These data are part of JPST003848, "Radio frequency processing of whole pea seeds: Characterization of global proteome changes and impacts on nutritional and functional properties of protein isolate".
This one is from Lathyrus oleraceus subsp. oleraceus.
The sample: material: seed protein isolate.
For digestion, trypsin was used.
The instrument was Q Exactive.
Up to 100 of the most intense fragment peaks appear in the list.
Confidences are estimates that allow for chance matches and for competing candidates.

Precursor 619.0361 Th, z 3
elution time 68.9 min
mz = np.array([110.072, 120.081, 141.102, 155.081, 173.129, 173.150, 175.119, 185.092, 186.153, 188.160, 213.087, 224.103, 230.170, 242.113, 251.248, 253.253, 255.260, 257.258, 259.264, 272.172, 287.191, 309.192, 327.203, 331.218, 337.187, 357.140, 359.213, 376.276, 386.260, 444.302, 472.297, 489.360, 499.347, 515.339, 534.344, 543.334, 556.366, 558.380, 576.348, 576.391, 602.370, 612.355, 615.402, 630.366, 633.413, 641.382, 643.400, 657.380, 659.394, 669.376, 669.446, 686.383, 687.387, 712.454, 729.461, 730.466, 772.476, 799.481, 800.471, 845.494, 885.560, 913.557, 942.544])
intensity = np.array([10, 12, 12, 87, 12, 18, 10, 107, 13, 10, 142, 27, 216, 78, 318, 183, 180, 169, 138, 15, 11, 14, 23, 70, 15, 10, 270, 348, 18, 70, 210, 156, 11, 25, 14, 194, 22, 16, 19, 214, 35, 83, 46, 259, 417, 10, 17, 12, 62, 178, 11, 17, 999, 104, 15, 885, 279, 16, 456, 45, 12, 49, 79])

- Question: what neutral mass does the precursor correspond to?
  With 1.00728 as the proton mass, (m/z − 1.00728) × 3 = 1854.086 Da.

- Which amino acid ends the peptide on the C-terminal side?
  Lysine, K.

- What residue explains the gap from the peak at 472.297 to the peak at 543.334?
  Measured gap 71.037 versus residue mass 71.037: a match to alanine (A).

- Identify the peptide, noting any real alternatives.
  [TMT6plex]-EIASGIIPDPGSLK[TMT6plex]
Estimated confidence: 0.99

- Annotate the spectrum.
  PG internal 155.081, PD-CO internal 185.092, PD internal 213.087, PGS-H2O internal 224.103, intact tag 230.170, PGS internal 242.113, a(1)+ 331.218, DPGS internal 357.140, b(1)+ 359.213, y(1)+ 376.276, a(2)+ 444.302, b(2)+ 472.297, y(2)+ 489.360, a(3)+ 515.339, b(3)+ 543.334, y(3)-H2O+ 558.380, y(9)-NH3++ 576.348, y(3)+ 576.391, a(4)+ 602.370, b(4)-H2O+ 612.355, y(4)-H2O+ 615.402, b(4)+ 630.366, y(4)+ 633.413, a(5)+ 659.394, b(5)-H2O+ 669.376, b(5)+ 687.387, y(5)-H2O+ 712.454, y(5)+ 730.466, a(6)+ 772.476, b(6)+ 800.471, y(6)+ 845.494, a(7)+ 885.560, b(7)+ 913.557, y(7)+ 942.544

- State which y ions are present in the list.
  y1, y2, y3, y4, y5, y6 and y7.

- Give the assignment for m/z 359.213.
  The peak at m/z 359.213 is the ion b(1)+, which here means the first residue (E), charge 1+.

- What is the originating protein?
  Water stress and hypersensitive response domain-containing protein (KIW84_033486, A0A9D4XVY5, Pisum sativum), residues 200 to 213; the same sequence is also encoded elsewhere (other genes: 1).

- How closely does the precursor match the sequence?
  The theoretical m/z is 619.0362, which gives an error of -0.2 ppm.